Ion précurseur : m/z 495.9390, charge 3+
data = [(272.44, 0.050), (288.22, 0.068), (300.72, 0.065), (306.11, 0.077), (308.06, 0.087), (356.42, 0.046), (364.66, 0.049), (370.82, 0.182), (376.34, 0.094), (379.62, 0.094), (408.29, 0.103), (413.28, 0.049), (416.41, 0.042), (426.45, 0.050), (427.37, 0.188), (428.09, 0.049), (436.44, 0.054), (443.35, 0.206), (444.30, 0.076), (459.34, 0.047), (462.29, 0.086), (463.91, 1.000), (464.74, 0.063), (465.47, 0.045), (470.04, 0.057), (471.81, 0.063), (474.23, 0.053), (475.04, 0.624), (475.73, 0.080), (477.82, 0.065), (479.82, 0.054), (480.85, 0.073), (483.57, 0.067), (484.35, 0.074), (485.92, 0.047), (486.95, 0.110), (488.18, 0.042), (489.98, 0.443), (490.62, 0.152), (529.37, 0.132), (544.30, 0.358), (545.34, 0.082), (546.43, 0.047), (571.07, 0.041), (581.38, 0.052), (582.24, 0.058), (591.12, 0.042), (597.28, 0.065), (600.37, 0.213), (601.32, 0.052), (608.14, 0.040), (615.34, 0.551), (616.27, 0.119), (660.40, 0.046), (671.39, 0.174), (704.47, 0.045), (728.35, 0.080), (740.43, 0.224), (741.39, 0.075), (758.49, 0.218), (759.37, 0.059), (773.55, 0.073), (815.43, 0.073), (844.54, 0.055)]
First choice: [TMT6plex]-GEIAASIATHMR
Reliability: 0.99
Not ruled out: none in contention
PTMs: a TMT 6/10/11-plex tag on the N-terminus; Molecular formula: C60[13C]4H109N18[15N]O19S; Theoretical neutral mass: 1484.7972 Da; Mass error: -1.4 ppm; Bond coverage: 8 of 11; From protein: Protein SCO1 homolog, mitochondrial (SCO1, O75880); Protein positions: 284-295; Taxon: Homo sapiens
Interpreted peaks: 306.11 (y2) | 443.35 (y3) | 544.30 (y4) | 615.34 (y5) | 728.35 (y6) | 815.43 (y7) | 408.29 (y7++) | 416.41 (b2) | 529.37 (b3) | 671.39 (b5) | 758.49 (b6) | 379.62 (b6++) | 471.81 (b8++) | 288.22 (y2-H2O) | 597.28 (y5-H2O) | 740.43 (b6-H2O) | 370.82 (b6-H2O++) | 427.37 (b7-H2O++) | 600.37 (b4 or y11++) | 489.98 (parent-H2O+++) | 444.30 (y3 isotope) | 545.34 (y4 isotope) | 616.27 (y5 isotope) | 741.39 (b6-H2O isotope) | 759.37 (b6 isotope)

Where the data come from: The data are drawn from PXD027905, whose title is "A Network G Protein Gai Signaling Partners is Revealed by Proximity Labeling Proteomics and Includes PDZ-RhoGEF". Species sampled: Homo sapiens. For digestion, trypsin was used. Data were collected with CID fragmentation on Orbitrap Fusion. Expect fragment mass errors of up to 0.5 m/z.